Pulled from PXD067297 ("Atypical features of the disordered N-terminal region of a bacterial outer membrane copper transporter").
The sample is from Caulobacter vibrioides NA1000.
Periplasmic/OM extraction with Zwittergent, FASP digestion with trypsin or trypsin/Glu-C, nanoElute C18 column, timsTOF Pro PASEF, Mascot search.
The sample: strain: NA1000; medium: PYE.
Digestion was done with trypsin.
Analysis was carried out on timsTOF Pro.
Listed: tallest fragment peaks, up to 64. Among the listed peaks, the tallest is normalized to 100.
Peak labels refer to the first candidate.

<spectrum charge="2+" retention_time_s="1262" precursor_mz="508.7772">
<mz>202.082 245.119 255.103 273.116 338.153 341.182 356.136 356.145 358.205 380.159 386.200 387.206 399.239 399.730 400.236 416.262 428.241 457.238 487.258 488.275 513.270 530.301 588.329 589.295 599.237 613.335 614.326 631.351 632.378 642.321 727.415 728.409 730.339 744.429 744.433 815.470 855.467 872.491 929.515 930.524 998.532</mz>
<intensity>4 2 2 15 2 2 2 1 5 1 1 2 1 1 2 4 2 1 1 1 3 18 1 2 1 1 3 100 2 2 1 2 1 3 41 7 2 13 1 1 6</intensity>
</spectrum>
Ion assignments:
416.26  y3 +QLR
530.30  y4 +N
631.35  y5 +T
744.43  y6 +I
815.47  y7 +A
872.49  y8 +G
929.52  y9 +G
202.08  b3 +SGG
273.12  b4 +A
386.20  b5 +I
487.26  b6 +T
399.24  y3-NH3
513.27  y4-NH3
613.34  y5-H2O
614.33  y5-NH3
727.42  y6-NH3
399.73  y7-NH3(2+)
855.47  y8-NH3
428.24  y8-NH3(2+)
358.21  a5
457.24  int ITNQ
930.52  y9+i
Sequence: SGGAITNQLR (confidence 0.99)
Molecular formula: C41H73N15O15 | Calculated mass: 1015.5411 Da | Explained intensity: 86% | Protein: Valine--tRNA ligase (valS, Q9A8N3) | Protein positions: 122-131 | Measured neutral mass: 1015.540 Da | Residues the ladder does not order: Q8-R10